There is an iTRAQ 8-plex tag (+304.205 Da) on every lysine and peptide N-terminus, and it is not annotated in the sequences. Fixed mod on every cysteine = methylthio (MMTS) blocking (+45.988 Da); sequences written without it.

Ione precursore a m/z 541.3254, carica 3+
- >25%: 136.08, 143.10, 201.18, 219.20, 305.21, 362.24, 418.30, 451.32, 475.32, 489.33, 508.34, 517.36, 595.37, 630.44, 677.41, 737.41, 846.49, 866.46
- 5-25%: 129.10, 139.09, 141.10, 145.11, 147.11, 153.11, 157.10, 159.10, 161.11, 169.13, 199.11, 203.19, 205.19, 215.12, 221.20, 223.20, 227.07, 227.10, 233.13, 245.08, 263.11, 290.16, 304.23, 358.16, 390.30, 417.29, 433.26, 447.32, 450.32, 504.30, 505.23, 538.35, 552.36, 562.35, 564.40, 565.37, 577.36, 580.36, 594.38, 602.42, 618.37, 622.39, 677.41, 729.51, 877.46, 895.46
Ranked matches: {"IALEDVPEK": 0.99}
Molecular formula: C59[13C]14H124N16[15N]2O22; Theoretical neutral mass: 1620.9548 Da; Mass error: -0.3 ppm; Intensity explained: 32%; Cleavages seen: 7 of 8; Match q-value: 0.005; Protein: mRNA cap guanine-N(7) methyltransferase (RNMT, O43148); Position in protein: 129-137; Species: Homo sapiens; Residues whose order the peaks leave open: E4-D5
Annotation: 451.32 y1+; 580.36 y2+; 677.41 y3+; 418.30 b1+; 489.33 b2+; 602.42 b3+; 846.49 b5+; 562.35 y2-H2O+; 390.30 a1+; 358.16 int LED; 305.21 intact tag

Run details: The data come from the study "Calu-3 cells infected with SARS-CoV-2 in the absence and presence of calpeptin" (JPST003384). Sample source (organism): Homo sapiens. Sample details: strain: Calu-3; material: cells. Proteins were proteolysed with trypsin. Data acquired on TripleTOF 5600.